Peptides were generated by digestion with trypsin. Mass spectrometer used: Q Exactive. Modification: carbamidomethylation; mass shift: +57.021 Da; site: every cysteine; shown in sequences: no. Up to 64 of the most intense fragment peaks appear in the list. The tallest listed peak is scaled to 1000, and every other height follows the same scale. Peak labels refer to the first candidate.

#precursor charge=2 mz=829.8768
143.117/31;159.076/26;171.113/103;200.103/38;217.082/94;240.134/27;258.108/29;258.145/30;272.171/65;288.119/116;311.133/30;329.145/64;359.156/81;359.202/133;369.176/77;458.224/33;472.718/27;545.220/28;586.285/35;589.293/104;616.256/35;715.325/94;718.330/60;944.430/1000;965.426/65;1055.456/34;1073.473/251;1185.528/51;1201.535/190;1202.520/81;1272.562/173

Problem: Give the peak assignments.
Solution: y2 = 272.17, y3 = 359.20, y5 = 589.29, y6 = 718.33, y8 = 944.43, y8++ = 472.72, y9 = 1073.47, y10 = 1201.54, y11 = 1272.56, b2 = 171.11, b3 = 258.15, b5 = 458.22, b6 = 586.29, b7 = 715.33, y9-H2O = 1055.46, b3-H2O = 240.13, b4-H2O = 369.18, a2 = 143.12, int. AS = 159.08, int. AQ = 200.10, int. SE = 217.08, int. QE = 258.11, int. ASE = 288.12, int. EAQ-H2O = 311.13, int. EAQ = 329.15, int. ASEA = 359.16

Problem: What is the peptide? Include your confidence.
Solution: VASEAQEPEETESPR [99%]